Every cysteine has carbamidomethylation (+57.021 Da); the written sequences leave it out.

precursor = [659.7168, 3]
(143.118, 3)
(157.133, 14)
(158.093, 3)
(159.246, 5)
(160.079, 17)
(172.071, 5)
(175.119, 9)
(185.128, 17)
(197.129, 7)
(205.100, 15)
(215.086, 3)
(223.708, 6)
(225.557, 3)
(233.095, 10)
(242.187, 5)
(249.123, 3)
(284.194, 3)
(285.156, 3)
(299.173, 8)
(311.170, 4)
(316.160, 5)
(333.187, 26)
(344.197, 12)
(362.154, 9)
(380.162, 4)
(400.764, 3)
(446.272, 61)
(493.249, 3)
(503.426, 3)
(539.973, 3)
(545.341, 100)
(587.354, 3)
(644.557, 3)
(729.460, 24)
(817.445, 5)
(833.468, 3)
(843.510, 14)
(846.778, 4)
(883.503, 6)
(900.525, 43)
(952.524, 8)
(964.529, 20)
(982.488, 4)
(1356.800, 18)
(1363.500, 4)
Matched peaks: internal-AL-CO (157.133); y1-NH3 (158.093); internal-GN (172.071); y1 (175.119); internal-AL (185.128); internal-PV (197.129); a2 (205.100); b2-H2O (215.086); b2 (233.095); internal-LK (242.187); internal-TF (249.123); internal-ALV (284.194); internal-IGN (285.156); internal-NAL (299.173); b5(2+) (311.170); y3-NH3 (316.160); y3 (333.187); internal-PVF (344.197); b3-H2O (362.154); b3 (380.162); y4 (446.272); b4 (493.249); y5 (545.341); y7 (729.460); y8 (843.510); y9-NH3 (883.503); y9 (900.525); b8 (964.529); y13 (1356.800)
Best candidate: MTFLKPVFIGNALVLSAR (secure)
Mods: none; Calculated monoisotopic mass: 1976.1281 Da; Precursor error: +0.2 ppm; Bond coverage: 12 of 17; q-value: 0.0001; Protein match: Putative thioesterase superfamily protein (NVIE_004440, A0A060HD21); Residues: 63-80; Species: Nitrososphaera viennensis; Measured neutral mass: 1976.129 Da; Order not fixed by the main ion series: M1-T2, P6-F8, A12-L13, S16-A17

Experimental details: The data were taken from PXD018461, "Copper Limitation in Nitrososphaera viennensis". The sample was taken from Nitrososphaera viennensis EN76. Experimental condition: strain: EN76; material: cells; treatment: copper limitation (TETA chelator); time: 13 days; extract: TRIzol protein extract. The enzyme used for digestion was trypsin. MS used: Q Exactive Plus. Charge deconvolution was applied to those fragments whose charge was readable.